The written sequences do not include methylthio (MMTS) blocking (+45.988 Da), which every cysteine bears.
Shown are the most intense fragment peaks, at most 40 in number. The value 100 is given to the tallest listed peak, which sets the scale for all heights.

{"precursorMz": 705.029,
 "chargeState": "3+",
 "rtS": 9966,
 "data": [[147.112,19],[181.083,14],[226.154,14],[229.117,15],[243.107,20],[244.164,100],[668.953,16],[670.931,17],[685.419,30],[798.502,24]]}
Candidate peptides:
* NQELDDGSLDDLLSQIIPK (good)
Mods: none
Chemical formula: C90H149N23O35
Share of listed intensity explained: 82%
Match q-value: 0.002
Assigned peaks: 147.112 y1, 244.164 y2, 685.419 y6, 798.502 y7, 243.107 b2, 226.154 y2-18, 229.117 int. LD

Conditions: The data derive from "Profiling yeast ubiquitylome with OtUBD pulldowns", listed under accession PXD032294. This sample is of Saccharomyces cerevisiae origin. Yeast grown in YPD to mid-log phase and lysed by cryogrinding with NEM. Lysate was native or urea-denatured, then pulled down with OtUBD or control resin and eluted with glycine pH 2.5. Proteins were MMTS-alkylated, trypsin-digested and analysed by LC-MS/MS on a Q Exactive. Conditions of this sample: material: whole cell lysate, affinity pulldown eluate; medium: YPD; time: mid-exponential phase. The digest was prepared with trypsin. Analysis was carried out on Q Exactive.